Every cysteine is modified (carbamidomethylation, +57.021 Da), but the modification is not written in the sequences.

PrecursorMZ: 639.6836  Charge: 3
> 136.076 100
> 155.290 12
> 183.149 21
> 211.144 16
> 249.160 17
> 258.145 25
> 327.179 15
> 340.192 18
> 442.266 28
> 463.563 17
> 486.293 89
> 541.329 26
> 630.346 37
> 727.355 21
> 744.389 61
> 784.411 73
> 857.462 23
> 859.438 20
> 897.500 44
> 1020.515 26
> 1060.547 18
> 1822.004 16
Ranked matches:
1) KAEIVNEIYLNGSPLEK [99%]
Modifications: none
Elemental formula: C86H141N21O28
Precursor mass error: +1.8 ppm
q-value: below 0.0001
Protein match: Ribonucleoside-diphosphate reductase subunit beta (nrdF, A0A0H2ZQ78)
Location: 133-149
Taxon: Streptococcus pneumoniae
Neutral mass: 1916.029 Da
Fragment assignments: 136.076 -> immonium Y, 486.293 -> y4, 784.411 -> b7, 744.389 -> y7, 897.500 -> b8, 630.346 -> y6, 442.266 -> b4, 1020.515 -> y9, 541.329 -> b5, 258.145 -> y2-H2O, 857.462 -> y8, 727.355 -> y7-NH3, 183.149 -> int PL-CO, 859.438 -> y15^2, 1060.547 -> b9, 211.144 -> int PL

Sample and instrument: The study covers Streptococcus pneumoniae TIGR4 and Streptococcus pneumoniae D39. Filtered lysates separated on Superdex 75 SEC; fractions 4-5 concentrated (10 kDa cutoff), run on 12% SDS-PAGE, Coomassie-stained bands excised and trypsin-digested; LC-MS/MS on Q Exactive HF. Sample details: strain: TIGR4; genotype: wild type; material: cell lysate; extract: size-exclusion fractions 4-5, >10 kDa, SDS-PAGE band. The protease used was trypsin. Measurements were performed with Q Exactive HF as the instrument.